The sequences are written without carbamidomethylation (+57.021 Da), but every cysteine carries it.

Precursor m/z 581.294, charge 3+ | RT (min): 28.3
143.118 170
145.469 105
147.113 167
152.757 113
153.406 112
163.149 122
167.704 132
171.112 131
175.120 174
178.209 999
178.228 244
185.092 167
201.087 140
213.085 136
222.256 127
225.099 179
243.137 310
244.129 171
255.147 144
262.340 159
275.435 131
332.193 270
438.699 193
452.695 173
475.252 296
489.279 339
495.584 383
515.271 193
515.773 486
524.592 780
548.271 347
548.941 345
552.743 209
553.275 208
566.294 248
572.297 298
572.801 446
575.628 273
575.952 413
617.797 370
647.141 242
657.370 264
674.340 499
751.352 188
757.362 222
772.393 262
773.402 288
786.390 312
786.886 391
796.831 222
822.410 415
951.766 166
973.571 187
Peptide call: VASHLEVNCDKSNLR
Assignment confidence: probable
Mods: only the fixed ones
Molecular formula: C71H120N24O25S
Share of listed intensity explained: 29%
Bonds covered: 8 of 14
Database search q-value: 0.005
Order not shown by the fragments: V7-K11, S12-L14
Identified fragments:
ion	m/z
y13^3	524.59
y11^2	674.34
y13^2+i	786.89
y12^3	495.58
y10^2	617.80
y14^3	548.27
y4	489.28
y13^2	786.39
y9^2	553.28
y1	175.12
a2	143.12
b2	171.11

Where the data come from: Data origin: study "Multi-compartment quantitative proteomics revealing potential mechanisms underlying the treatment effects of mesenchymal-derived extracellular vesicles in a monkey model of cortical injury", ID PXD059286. The sample was taken from Macaca mulatta. Aged female rhesus monkeys received a cortical injury to the hand area of primary motor cortex and were given intravenous vehicle (PBS) or mesenchymal stromal cell-derived extracellular vesicles; brain tissue, CSF and plasma proteomes were profiled over time. These runs are depleted plasma collected 14 days after injury, before the second infusion, from six monkeys. Sample details: material: depleted plasma; health: cortical injury of primary motor cortex; time: 14 days after injury (before second infusion). Protein cleavage by trypsin. These are HCD spectra acquired on Orbitrap Fusion Lumos.